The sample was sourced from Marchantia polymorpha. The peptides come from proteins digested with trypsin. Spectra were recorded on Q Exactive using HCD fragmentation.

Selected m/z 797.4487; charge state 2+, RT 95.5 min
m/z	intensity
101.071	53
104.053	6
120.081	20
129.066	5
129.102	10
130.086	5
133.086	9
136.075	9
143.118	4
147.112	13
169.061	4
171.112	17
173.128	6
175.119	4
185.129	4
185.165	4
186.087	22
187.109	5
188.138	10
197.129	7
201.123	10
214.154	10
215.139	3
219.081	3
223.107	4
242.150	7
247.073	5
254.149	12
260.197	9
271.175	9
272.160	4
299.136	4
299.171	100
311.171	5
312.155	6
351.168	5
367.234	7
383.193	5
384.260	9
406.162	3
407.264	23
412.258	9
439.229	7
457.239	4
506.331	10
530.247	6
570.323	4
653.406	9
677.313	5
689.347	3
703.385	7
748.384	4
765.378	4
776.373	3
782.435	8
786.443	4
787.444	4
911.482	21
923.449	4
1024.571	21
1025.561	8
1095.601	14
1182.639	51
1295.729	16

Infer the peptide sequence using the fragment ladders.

The 2+ precursor ion, m/z 797.4487, has neutral mass 1592.883 Da.

y ladder from the C-terminus, baseline water + proton = 19.018:
y1 147.112: +128.094 = K
y2 260.197: +113.085 = L/I
y3 407.264: +147.067 = F
y4 506.331: +99.067 = V
y5 653.406: +147.075 = F
y6 782.435: +129.029 = E
y7 911.482: +129.047 = E
y8 1024.571: +113.089 = L/I
y9 1095.601: +71.030 = A
y10 1182.639: +87.038 = S
y11 1295.729: +113.090 = L/I
Remainder from the last y ion to MH+: 298.16 = a stretch of undetermined residues

The b series goes from the N-terminus, and its starting value is a proton (1.007):
b2 171.112: +170.105 = perhaps A + V, or G + L/I (order unknown)
b3 299.171: +128.059 = Q
b4 412.258: +113.087 = L/I
b6 570.323: +158.065 = perhaps A + S, or G + T (order unknown)

Partial sequence: <170.105>QLSALEEFVFLK. Any L could be I.

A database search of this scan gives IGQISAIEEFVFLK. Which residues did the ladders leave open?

IG weighs 170.106, for the gap of 170.105.
The peptide's calculated mass is 1592.881 Da.

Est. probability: 0.99
Identified fragments: 101.071: Imm-Q | 120.081: Imm-F | 129.102: y1-H2O | 130.086: y1-NH3 | 143.118: a2 | 147.112: y1 | 171.112: b2 | 173.128: internal IS-CO | 185.129: internal AI | 186.087: internal GQ | 201.123: internal IS | 214.154: internal QI-CO | 242.150: internal QI | 254.149: internal ISA-H2O | 260.197: y2 | 271.175: a3 | 272.160: internal ISA | 299.171: b3 | 384.260: a4 | 406.162: internal EEF | 407.264: y3 | 412.258: b4 | 506.331: y4 | 570.323: b6 | 653.406: y5 | 703.385: y12-H2O(2+) | 782.435: y6 | 911.482: y7 | 1024.571: y8 | 1095.601: y9 | 1182.639: y10 | 1295.729: y11